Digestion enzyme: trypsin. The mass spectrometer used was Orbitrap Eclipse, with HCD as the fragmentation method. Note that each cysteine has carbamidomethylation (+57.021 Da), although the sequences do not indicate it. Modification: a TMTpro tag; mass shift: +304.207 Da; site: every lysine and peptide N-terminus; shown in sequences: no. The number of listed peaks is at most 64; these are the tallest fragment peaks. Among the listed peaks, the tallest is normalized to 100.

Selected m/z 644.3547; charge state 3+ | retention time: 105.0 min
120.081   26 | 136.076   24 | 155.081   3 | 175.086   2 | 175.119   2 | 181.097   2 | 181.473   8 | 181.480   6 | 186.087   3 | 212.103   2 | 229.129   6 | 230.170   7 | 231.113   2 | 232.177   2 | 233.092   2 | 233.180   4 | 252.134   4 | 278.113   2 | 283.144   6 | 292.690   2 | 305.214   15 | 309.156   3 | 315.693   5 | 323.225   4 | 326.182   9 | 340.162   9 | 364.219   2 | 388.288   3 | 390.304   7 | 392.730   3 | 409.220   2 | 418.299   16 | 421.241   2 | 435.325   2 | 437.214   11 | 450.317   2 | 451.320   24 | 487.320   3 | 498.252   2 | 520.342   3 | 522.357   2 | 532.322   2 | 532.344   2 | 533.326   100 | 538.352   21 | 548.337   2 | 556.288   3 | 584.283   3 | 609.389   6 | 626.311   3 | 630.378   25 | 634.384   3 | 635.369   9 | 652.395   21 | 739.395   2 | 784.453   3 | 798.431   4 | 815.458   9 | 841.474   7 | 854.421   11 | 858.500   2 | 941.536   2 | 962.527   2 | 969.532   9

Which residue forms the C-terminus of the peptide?
That is lysine (K).

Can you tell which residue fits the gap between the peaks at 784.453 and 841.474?
Here the gap is 57.021, a match for glycine (G) with its residue mass of 57.021.

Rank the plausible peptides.
LDPPGGQFYNSK, confident, 99%

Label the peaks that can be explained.
imm F (120.081) | imm Y (136.076) | internal-PG (155.081) | internal-GQ (186.087) | internal-PGG (212.103) | internal-PPG (252.134) | internal-YN (278.113) | tag ion (305.214) | internal-PPGG (309.156) | internal-PGGQ (340.162) | a1 (390.304) | b1 (418.299) | internal-PPGGQ (437.214) | y1 (451.320) | y2-H2O (520.342) | b2 (533.326) | y2 (538.352) | internal-PPGGQF (584.283) | b3 (630.378) | y3-H2O (634.384) | y3-NH3 (635.369) | y3 (652.395) | b5 (784.453) | y4-NH3 (798.431) | y4 (815.458) | b6 (841.474) | a7 (941.536) | y5 (962.527) | b7 (969.532)